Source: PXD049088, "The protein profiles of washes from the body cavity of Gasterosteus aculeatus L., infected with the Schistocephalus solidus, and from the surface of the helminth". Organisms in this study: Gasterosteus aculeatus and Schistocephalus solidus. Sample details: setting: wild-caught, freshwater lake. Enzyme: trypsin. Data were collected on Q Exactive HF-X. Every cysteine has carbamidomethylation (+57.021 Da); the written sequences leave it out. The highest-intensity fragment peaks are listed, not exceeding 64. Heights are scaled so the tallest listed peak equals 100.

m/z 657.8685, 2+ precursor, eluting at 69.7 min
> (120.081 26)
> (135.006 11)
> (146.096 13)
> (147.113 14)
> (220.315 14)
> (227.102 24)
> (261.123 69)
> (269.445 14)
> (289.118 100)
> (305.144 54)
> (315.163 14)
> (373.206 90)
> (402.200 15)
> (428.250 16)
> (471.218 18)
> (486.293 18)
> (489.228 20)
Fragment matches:
147.113 → y1 +K
373.206 → y3 +PE
486.293 → y4 +L
289.118 → b2 +(+26.02)-FD
402.200 → b3 +L
489.228 → b4 +S
471.218 → b4-H2O
146.096 → a1
261.123 → a2
227.102 → PE internal
315.163 → SVQ internal
428.250 → LSVQ internal
120.081 → imm. F
Suggested sequence: (+26.02)-FDLSVQLLPEK
Probability correct: 85%
Lower-ranked matches: none of these, probability 15%
Monoisotopic mass: 1313.7231 Da
Precursor mass error: -0.5 ppm
Backbone bonds with an ion: 6 of 10
Precursor neutral mass: 1313.722 Da